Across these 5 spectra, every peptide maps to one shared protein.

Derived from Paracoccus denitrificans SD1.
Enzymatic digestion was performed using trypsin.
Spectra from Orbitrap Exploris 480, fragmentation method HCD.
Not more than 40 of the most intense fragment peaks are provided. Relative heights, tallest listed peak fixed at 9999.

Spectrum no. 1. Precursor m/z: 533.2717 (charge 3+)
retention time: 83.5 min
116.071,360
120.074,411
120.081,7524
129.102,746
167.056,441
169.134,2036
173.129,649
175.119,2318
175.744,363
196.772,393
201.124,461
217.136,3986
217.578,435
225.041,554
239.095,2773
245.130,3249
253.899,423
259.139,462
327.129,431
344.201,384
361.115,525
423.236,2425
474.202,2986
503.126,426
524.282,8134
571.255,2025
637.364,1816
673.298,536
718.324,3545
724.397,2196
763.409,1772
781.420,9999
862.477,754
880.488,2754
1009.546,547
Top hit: IMNDPFVGSLTFTR (prob. 99%)
Annotation:
120.081	imm. F
173.129	internal SL-CO
175.119	y1
201.124	internal SL
217.136	a2
245.130	b2
259.139	y2-NH3
327.129	internal NDP
361.115	internal MND
423.236	y3
474.202	b4
524.282	y4
571.255	b5
637.364	y5
718.324	b6
724.397	y6
763.409	y7-H2O
781.420	y7
862.477	y8-H2O
880.488	y8
1009.546	y9-H2O

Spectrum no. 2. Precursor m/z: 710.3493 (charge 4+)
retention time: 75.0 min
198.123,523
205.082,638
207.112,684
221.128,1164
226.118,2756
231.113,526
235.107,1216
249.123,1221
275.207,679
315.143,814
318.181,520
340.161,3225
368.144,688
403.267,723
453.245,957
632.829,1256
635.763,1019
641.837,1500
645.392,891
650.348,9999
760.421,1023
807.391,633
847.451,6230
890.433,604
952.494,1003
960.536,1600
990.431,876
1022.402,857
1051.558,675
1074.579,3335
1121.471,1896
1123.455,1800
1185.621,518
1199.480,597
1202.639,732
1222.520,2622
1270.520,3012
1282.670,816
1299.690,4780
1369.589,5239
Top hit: AVFTMQFDHYEAVPQNISDEIQKK (prob. 99%)
Annotation:
198.123	internal PQ-CO
221.128	internal FT-CO
226.118	internal PQ
231.113	internal FT-H2O
249.123	internal FT
275.207	y2
318.181	b3
340.161	internal PQN
403.267	y3
453.245	internal PQNI
641.837	y11-NH3++
645.392	y5
650.348	y11++
760.421	y6
807.391	y20+++
847.451	y7
960.536	y8
1074.579	y9
1185.621	y10-NH3
1202.639	y10
1282.670	y11-NH3
1299.690	y11
1369.589	b11

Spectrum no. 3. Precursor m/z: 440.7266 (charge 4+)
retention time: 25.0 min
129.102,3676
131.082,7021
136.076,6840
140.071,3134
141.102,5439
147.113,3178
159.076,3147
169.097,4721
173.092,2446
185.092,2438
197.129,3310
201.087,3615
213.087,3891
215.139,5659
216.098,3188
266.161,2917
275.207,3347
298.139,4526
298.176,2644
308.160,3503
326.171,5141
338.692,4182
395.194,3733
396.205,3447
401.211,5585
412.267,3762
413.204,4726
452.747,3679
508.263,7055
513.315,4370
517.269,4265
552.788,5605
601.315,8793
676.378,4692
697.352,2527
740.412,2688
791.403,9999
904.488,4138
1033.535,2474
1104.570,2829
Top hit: ETISQPAEIDYTHKK (prob. 99%)
Annotation:
129.102	y1-H2O
136.076	imm. Y
141.102	internal PA-CO
147.113	y1
169.097	internal PA
173.092	internal AE-CO
197.129	internal TI-H2O
201.087	internal AE
213.087	b2-H2O
215.139	internal TI
216.098	internal SQ
266.161	internal HK
275.207	y2
298.139	internal PAE
326.171	b3-H2O
338.692	y5++
396.205	y6++
401.211	y10+++
412.267	y3
413.204	b4-H2O
452.747	y7++
508.263	y8-H2O++
513.315	y4
517.269	y8++
552.788	y9++
601.315	y10++
676.378	y5
791.403	y6
904.488	y7
1033.535	y8
1104.570	y9

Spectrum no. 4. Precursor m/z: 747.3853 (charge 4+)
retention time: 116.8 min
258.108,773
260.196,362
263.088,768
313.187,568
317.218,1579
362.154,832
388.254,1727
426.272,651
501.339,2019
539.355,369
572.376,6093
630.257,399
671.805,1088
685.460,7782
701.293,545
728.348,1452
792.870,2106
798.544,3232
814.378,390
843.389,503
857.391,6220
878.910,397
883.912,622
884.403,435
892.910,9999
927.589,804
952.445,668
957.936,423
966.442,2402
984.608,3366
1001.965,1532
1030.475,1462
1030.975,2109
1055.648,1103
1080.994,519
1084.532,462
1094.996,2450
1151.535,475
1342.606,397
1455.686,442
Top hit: MMVMHAINREEIEEAFAGEIIALAGLK (prob. 99%)
Annotation:
258.108	internal AGE
260.196	y2
263.088	b2
313.187	internal ALAG
317.218	y3
362.154	b3
388.254	y4
501.339	y5
572.376	y6
630.257	b5
671.805	b11++
685.460	y7
701.293	b6
728.348	b12++
792.870	b13++
798.544	y8
814.378	b7
857.391	b14++
883.912	b15-H2O++
884.403	b15-NH3++
892.910	b15++
927.589	y9
957.936	b16-NH3++
966.442	b16++
984.608	y10
1001.965	b17++
1030.475	b18++
1030.975	b18++ 13C
1055.648	y11
1094.996	b19++
1151.535	b20++
1342.606	b11
1455.686	b12

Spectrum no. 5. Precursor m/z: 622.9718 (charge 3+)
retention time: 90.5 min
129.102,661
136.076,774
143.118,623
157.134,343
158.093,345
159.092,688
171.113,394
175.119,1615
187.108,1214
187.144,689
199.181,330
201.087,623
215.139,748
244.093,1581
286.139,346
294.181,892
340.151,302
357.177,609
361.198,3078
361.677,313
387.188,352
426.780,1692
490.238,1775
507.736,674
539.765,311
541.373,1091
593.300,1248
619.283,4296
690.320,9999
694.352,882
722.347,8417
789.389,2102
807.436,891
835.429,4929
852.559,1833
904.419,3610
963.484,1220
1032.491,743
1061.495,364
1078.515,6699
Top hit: (-17.03)-QPIRDELQDVAEEWR (prob. 99%)
Annotation:
143.118	internal VA-CO
158.093	y1-NH3
159.092	imm. W
171.113	internal VA
175.119	y1
201.087	internal AE
244.093	internal QD
286.139	internal DVA
294.181	a3
357.177	internal LQD
361.198	y2
361.677	b6++
490.238	y3
507.736	y8-H2O++
539.765	b9++
593.300	b5
619.283	y4
690.320	y5
694.352	a6
722.347	b6
789.389	y6
807.436	a7
835.429	b7
904.419	y7
963.484	b8
1061.495	b9-NH3
1078.515	b9

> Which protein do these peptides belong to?
Elongation factor G (fusA, A1B023).

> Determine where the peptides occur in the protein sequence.
QPIRDELQDVAEEWR (211-225), IMNDPFVGSLTFTR (332-345), MMVMHAINREEIEEAFAGEIIALAGLK (371-397), ETISQPAEIDYTHKK (500-514), AVFTMQFDHYEAVPQNISDEIQKK (682-705).

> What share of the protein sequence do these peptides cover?
Together they cover 95 out of 707 residues (13%).